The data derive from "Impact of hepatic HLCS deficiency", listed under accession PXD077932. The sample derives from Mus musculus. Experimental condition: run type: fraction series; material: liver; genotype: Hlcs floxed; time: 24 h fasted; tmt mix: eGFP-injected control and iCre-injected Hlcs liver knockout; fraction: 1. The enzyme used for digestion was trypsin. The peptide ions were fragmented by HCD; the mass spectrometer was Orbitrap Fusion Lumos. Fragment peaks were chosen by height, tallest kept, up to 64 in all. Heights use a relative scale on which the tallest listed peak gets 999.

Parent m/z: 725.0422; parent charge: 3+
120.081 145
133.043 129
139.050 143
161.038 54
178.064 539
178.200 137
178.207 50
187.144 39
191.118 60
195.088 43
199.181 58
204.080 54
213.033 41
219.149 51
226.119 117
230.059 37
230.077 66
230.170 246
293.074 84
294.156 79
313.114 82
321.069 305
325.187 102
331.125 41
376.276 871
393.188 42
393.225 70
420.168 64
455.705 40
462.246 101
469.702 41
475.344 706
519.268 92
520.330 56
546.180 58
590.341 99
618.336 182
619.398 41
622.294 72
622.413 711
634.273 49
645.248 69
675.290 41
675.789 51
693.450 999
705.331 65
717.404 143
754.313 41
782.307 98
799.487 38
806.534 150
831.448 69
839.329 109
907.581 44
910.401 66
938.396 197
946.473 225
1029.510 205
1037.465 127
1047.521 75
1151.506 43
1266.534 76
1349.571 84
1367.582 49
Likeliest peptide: C(cam)C(cam)PQVHGVVNDTIAFVK(tmt)
Confidence in the match: 99%
Modified residues: carbamidomethylation on C1, carbamidomethylation on C2 and a TMT 6/10/11-plex tag on K17 | Elemental formula: C92[13C]4H154N25[15N]O27S2 | Error: +1.1 ppm | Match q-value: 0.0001 | Organism: Mus musculus | Residues whose order the peaks leave open: P3-Q4
Peak assignments:
y1: 376.276
y2: 475.344
y3: 622.413
y4: 693.450
y5: 806.534
y6: 907.581
b2: 321.069
b4: 546.180
b5: 645.248
b6: 782.307
b7: 839.329
b7++: 420.168
b8: 938.396
b8++: 469.702
b9: 1037.465
b10: 1151.506
b11: 1266.534
b12: 1367.582
b12-H2O: 1349.571
b12-H2O++: 675.290
a1: 133.043
a2: 293.074
a6: 754.313
a8: 910.401
int(HG): 195.088
int(PQ): 226.119
int(ND): 230.077
int(VHG): 294.156
int(NDT-H2O): 313.114
int(PQV): 325.187
int(NDT): 331.125
int(VHGV): 393.225
int(PQVH): 462.246
int(PQVHG): 519.268
int(PQVHGV): 618.336
immonium F: 120.081
whole tag: 230.170
b12-H2O++ isotope: 675.789